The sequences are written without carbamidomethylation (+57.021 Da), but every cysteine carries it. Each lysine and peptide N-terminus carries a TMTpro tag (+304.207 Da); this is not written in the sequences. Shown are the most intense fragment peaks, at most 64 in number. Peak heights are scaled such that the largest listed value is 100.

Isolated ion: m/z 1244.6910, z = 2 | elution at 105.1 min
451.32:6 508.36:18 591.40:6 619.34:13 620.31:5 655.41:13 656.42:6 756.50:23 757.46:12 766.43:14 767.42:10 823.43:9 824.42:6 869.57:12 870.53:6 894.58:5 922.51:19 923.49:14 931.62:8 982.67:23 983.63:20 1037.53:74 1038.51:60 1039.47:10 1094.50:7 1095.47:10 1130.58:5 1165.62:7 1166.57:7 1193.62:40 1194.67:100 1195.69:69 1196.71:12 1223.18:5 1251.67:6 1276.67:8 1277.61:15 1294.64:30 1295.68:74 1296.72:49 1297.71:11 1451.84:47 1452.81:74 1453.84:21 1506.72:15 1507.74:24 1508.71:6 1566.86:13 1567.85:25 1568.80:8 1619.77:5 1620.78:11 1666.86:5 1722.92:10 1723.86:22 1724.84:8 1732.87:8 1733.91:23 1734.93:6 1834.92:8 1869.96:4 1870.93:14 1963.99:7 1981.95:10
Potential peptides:
  AGWFGVDGVTPDLLTFGK - 0.99
Chemical formula: C105[13C]14H180N22[15N]4O31
Monoisotopic mass: 2487.3659 Da
Error: +0.6 ppm
Intensity explained: 68%
Source protein: Glutamate-1-semialdehyde 2,1-aminomutase (hemL, A0A291QDP8)
Species: Streptomyces formicae
Stretches of unproven order: A1-W3, P11-D12
Fragment assignments:
451.32: y1
508.36: y2
591.40: a3
619.34: b3
620.31: b3 13C
655.41: y3
656.42: y3 13C
756.50: y4
757.46: y4 13C
766.43: b4
823.43: b5
869.57: y5
870.53: y5 13C
894.58: a6
922.51: b6
923.49: b6 13C
982.67: y6
1037.53: b7
1038.51: b7 13C
1094.50: b8
1165.62: a9
1193.62: b9
1194.67: y8
1195.69: y8 13C
1276.67: b10-H2O
1294.64: b10
1295.68: y9
1296.72: y9 13C
1451.84: y11
1506.72: b12
1566.86: y12
1619.77: b13
1722.92: y14
1732.87: b14
1869.96: y15
1963.99: b16-NH3

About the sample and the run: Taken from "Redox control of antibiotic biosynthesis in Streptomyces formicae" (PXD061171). The sample was obtained from Streptomyces formicae. Sample conditions: material: whole-cell biomass; medium: SFM agar; time: 5 days growth. The digestion used trypsin. Instrument: Orbitrap Eclipse, CID. Fragment tolerance: 0.5 m/z.